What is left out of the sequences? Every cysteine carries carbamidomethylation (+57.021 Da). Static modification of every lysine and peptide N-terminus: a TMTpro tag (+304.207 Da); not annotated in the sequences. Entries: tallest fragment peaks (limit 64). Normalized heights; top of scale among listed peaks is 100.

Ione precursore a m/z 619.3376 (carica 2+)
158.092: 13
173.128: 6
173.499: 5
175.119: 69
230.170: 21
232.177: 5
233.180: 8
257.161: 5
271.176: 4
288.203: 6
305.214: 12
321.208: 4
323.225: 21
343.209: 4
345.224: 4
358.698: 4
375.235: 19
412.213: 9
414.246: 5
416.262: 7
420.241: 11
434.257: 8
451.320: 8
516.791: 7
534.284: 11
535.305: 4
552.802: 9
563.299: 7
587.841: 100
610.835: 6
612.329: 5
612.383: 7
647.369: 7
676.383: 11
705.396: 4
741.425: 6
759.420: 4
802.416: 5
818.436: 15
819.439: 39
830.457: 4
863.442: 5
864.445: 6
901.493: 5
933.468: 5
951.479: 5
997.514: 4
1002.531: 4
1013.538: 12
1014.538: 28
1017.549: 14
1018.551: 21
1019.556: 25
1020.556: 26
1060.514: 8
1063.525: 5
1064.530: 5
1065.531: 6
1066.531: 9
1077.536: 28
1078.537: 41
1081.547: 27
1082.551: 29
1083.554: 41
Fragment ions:
158.092: y1-NH3
175.119: y1
271.176: y2-NH3
288.203: y2
305.214: tag ion
375.235: y3
420.241: b1
534.284: b2
647.369: b3
818.436: y7
863.442: b5
ID: DNLSESLR (prob. 99%)
Modifications: only the fixed ones
Elemental formula: C45[13C]7H89N13[15N]2O19
Monoisotopic mass: 1236.6635 Da
Precursor mass error: -2.3 ppm
Share of listed intensity explained: 20%
Taxon: Rattus norvegicus
Observed mass: 1236.661 Da
Residues the ladder does not order: S4-E5

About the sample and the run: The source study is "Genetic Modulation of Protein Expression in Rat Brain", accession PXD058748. Organism: Rattus norvegicus. Sample details: material: whole brain. Digestion protease: trypsin. Note that the data were acquired on Orbitrap Fusion with HCD fragmentation.